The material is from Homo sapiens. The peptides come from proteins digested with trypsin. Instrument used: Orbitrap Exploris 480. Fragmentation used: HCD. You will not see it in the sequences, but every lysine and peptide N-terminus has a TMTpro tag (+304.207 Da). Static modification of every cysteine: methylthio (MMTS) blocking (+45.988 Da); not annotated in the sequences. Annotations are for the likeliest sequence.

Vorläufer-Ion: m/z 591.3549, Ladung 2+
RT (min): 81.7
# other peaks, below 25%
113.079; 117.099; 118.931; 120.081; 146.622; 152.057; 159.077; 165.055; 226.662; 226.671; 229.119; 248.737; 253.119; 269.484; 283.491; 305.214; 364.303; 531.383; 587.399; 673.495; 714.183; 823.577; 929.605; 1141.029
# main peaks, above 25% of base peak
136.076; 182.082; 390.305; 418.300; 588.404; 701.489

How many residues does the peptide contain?
8 amino acid residues.

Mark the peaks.
136.076 -> Y immonium; 182.082 -> y1+; 229.119 -> internal LD; 253.119 -> y2+; 305.214 -> cleaved tag; 390.305 -> a1+; 418.300 -> b1+; 531.383 -> b2+; 588.404 -> b3+; 673.495 -> a4+; 701.489 -> b4+; 929.605 -> b6+

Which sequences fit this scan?
ILGLLDAY, probability 99%

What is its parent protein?
Elongation factor 1-gamma (EEF1G, P26641), residues 138 to 145.

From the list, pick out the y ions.
y1 and y2.

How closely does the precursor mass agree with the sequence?
Theoretical m/z = 591.3587, thus error = -6.4 ppm.

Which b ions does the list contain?
b1, b2, b3, b4 and b6.